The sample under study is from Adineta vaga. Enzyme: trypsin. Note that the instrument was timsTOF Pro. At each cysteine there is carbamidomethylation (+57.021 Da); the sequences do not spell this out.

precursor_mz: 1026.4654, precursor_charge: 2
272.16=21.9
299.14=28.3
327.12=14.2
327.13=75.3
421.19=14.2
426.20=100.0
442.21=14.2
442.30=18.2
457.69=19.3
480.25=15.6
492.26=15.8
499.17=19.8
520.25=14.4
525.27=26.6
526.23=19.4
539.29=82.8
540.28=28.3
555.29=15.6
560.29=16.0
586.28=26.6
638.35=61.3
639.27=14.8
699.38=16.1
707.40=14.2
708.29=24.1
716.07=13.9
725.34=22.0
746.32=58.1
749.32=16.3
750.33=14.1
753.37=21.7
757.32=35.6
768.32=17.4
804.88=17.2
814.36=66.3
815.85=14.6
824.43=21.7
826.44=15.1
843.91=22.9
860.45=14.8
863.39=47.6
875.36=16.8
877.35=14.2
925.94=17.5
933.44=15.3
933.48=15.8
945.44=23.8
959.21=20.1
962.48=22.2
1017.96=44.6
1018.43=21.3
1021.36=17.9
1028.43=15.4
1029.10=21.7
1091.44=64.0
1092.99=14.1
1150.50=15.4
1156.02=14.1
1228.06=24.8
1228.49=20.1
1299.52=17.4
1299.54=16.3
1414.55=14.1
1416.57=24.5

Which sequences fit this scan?
* YYVLVDAHSEECYFEK	99%

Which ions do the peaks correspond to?
a2 299.14; b2 327.13; b3 426.20; b4 539.29; y4 586.28; b5 638.35; y5 746.32; b6 753.37; y12²⁺ 757.32; b7 824.43; y14²⁺ 863.39; y6 875.36; precursor-NH3²⁺ 1017.96; y8 1091.44; y9 1228.49; y10 1299.54; y11 1414.55

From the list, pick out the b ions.
b2, b3, b4, b5, b6 and b7.

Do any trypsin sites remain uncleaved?
There are none.